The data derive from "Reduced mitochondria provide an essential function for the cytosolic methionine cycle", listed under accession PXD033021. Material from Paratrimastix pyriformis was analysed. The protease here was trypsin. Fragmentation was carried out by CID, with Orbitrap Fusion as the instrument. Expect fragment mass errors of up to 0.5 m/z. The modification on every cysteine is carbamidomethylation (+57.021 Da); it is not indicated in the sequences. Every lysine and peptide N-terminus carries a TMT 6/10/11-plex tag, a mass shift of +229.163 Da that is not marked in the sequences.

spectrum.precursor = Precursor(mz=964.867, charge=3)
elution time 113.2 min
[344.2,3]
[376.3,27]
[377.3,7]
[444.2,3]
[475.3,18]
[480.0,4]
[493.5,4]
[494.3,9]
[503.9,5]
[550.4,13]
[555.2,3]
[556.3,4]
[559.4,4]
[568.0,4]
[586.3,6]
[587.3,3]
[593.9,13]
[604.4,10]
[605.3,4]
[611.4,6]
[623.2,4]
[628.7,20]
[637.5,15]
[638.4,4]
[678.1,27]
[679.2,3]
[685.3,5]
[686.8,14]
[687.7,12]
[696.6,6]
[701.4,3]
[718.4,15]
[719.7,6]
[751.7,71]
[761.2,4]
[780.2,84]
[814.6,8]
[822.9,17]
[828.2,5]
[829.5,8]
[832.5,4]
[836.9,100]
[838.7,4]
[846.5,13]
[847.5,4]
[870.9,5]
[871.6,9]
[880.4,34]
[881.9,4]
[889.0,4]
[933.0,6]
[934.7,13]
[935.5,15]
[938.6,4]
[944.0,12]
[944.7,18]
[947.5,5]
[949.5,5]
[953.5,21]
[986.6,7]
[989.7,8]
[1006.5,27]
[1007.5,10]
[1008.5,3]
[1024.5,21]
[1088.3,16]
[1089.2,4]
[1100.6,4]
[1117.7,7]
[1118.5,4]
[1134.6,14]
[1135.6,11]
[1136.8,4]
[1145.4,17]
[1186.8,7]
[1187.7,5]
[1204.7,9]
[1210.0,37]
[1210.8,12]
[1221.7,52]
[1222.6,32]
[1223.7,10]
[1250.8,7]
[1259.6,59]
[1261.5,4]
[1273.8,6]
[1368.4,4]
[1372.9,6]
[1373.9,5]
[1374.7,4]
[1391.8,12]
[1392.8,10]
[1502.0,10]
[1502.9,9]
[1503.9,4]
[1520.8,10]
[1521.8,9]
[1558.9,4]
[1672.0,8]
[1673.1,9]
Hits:
  KNWVLSSVEGISQCQNEVK: firm, 99%
Modified residues: only the fixed ones
Chemical formula: C118[13C]12H213N30[15N]3O38S
Calculated monoisotopic mass: 2891.5784 Da
Backbone bonds with an ion: 15 of 18
Source protein: Endoplasmic reticulum-Golgi intermediate compartment protein 3 (PAPYR_286, A0ABQ8UZP4)
Precursor neutral mass: 2891.579 Da
Residues whose order the peaks leave open: K1-V4
Fragment annotation: b11^2 836.9, b10^2 780.2, b9^2 751.7, b18^2 1259.6, y8 1221.7, b17^2 1210.0, b12^2 880.4, y8 iso1 1222.6, y6 1006.5, y1 376.3, b14^2 1024.5, y2 475.3, b16^2 1145.4, b15^2 1088.3, b7^2 637.5, b13-NH3^2 or b13-H2O^2 935.5, y4 718.4, y7 1134.6, b5^2 550.4, y5 846.5, b6^2 593.9, y10 1391.8, b13^2 944.0, y7 iso1 1135.6, y6 iso1 1007.5, y11 1520.8, b9 1502.0, y10 iso1 1392.8, y3 604.4, y11 iso1 1521.8, b11 iso1 1673.1, b4^2 494.3, b9 iso1 1502.9, y8-NH3 1204.7, b11 1672.0, y5-NH3 829.5, y1 iso1 377.3, b6 1186.8, b4 986.6, y8^2 611.4, b7 1273.8, b8 1372.9, y10^2 696.6, y3-H2O 586.3, b8 iso1 1373.9, y6^2 503.9, b6 iso1 1187.7, b10 1558.9, y3 iso1 605.3, y5 iso1 847.5